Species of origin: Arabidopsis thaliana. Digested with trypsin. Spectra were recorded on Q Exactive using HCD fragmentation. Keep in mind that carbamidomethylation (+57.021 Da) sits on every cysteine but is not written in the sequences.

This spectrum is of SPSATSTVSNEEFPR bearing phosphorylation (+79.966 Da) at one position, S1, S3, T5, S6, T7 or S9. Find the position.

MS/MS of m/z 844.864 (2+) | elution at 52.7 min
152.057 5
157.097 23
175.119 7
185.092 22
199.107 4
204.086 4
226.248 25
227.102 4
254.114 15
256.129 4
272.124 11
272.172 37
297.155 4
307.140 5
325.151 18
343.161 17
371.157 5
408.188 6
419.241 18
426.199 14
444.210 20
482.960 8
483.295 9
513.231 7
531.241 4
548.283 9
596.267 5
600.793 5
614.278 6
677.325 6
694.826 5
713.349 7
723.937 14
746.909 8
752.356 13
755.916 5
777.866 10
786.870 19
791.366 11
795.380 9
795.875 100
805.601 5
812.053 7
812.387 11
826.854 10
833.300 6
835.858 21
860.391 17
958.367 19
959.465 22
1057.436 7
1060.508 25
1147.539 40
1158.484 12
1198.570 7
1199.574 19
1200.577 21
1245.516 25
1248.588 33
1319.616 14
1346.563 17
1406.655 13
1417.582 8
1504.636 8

The modification is assigned to S9: SPSATSTVS(ph)NEEFPR. For y7 at 958.367 and y8 at 1057.436, S9 gives a match and placement on T7 gives none. y7 at 958.367, y8 at 1057.436 and y9 at 1158.484 can be explained by S9 but not by S6. The site that agrees with b5 at 444.210, y7 at 958.367 and y10 at 1245.516 is S9 and not T5.

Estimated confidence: firm, 99%
Peaks accounted for: 157.097 [a2], 175.119 [y1], 185.092 [b2], 254.114 [b3-H2O], 256.129 [int PSA], 272.124 [b3], 272.172 [y2], 325.151 [b4-H2O], 343.161 [b4], 419.241 [y3], 426.199 [b5-H2O], 444.210 [b5], 513.231 [b6-H2O], 531.241 [b6], 548.283 [y4], 614.278 [b7-H2O], 677.325 [y5], 713.349 [b8-H2O], 752.356 [y14-H3PO4^2], 791.366 [y6], 795.875 [p-H3PO4^2], 835.858 [p-H2O^2], 860.391 [y7-H3PO4], 958.367 [y7], 959.465 [y8-H3PO4], 1057.436 [y8], 1060.508 [y9-H3PO4], 1147.539 [y10-H3PO4], 1158.484 [y9], 1245.516 [y10], 1248.588 [y11-H3PO4], 1319.616 [y12-H3PO4], 1346.563 [y11], 1406.655 [y13-H3PO4], 1504.636 [y13]